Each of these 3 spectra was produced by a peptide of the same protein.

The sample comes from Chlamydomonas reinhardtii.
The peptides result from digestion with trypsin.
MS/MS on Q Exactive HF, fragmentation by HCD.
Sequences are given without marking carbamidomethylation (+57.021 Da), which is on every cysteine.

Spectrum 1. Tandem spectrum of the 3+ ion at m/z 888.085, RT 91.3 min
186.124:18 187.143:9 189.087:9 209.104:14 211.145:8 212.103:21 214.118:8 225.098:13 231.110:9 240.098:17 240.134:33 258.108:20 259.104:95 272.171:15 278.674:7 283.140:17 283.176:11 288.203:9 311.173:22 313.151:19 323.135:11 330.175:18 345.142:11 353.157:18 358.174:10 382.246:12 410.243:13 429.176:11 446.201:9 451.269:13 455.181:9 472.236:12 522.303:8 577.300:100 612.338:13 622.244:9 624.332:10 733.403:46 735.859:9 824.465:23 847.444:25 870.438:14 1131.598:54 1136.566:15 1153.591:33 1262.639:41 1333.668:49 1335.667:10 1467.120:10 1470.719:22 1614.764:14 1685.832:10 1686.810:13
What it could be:
1. SGNVSTSSEQAGSHAMGQVNPNAYLR (99%)
Ion assignments: a3 231.110, b3 259.104, internal PNA 283.140, y2 288.203, internal VNP 311.173, a4 330.175, internal SEQ 345.142, internal AGSH 353.157, b4 358.174, internal PNAY 446.201, y3 451.269, y4 522.303, y6 733.403, y13(2+) 735.859, y7 847.444, y10 1131.598, y11 1262.639, y12 1333.668, y13 1470.719, y15 1614.764, y16 1685.832

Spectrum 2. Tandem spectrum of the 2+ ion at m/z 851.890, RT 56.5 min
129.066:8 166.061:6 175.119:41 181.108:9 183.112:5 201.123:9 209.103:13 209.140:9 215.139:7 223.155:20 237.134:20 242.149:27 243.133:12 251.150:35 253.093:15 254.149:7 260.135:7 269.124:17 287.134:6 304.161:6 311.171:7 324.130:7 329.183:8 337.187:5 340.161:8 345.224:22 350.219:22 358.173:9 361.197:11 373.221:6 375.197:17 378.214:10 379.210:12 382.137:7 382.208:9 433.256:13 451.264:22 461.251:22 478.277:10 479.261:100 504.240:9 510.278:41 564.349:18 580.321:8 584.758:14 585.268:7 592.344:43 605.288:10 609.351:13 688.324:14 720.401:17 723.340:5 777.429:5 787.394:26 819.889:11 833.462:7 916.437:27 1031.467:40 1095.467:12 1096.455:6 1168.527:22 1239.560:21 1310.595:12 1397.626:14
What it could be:
1. GALSAAHDEVM[Oxidation]TEAER (99%)
Ion assignments: b2 129.066, y1 175.119, b3 242.149, y2-17 287.134, y2 304.161, b4-18 311.171, b4 329.183, y3-17 358.173, y3 375.197, b5-18 382.208, y4 504.240, y5 605.288, y6-64 688.324, b8 723.340, y7-64 787.394, p-64(2+) 819.889, y8-64 916.437, y9-64 1031.467, y9 1095.467, y10-64 1168.527, y11-64 1239.560, y12-64 1310.595, y13-64 1397.626

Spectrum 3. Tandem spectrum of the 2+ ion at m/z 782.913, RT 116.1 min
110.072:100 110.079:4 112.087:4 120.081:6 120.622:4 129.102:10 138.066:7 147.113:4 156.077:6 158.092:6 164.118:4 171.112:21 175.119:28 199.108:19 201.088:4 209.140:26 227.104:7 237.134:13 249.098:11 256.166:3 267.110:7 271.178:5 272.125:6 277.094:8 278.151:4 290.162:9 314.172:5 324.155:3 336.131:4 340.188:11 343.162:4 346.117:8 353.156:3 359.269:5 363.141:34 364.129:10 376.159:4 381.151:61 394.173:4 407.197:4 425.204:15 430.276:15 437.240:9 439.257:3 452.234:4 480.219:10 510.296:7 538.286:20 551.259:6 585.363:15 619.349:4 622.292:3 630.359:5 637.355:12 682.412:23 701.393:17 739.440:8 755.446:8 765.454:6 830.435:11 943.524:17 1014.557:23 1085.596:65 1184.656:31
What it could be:
1. NEHVAALEAAEAALR (99%)
Ion assignments: imm. H 110.072, imm. R-17 112.087, y1-17 158.092, internal VA 171.112, y1 175.119, internal EA 201.088, internal HV-28 209.140, internal HV 237.134, internal EH-18 249.098, internal AAL 256.166, internal EH 267.110, y2-17 271.178, internal EAA 272.125, internal ALE 314.172, internal AAEA 343.162, a3 353.156, b3-18 363.141, b3-17 364.129, b3 381.151, y4 430.276, b4 480.219, b5 551.259, b6 622.292, y6 630.359, y7 701.393, y8 830.435, y9 943.524, y10 1014.557, y11 1085.596, y12 1184.656

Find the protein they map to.
Uncharacterized protein (CHLRE_12g531800v5, A8IVW2).

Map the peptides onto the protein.
SGNVSTSSEQAGSHAMGQVNPNAYLR (169-194), GALSAAHDEVMTEAER (318-333), NEHVAALEAAEAALR (384-398).

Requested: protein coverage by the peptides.
The peptides cover 57 of the 507 residues, i.e. 11%.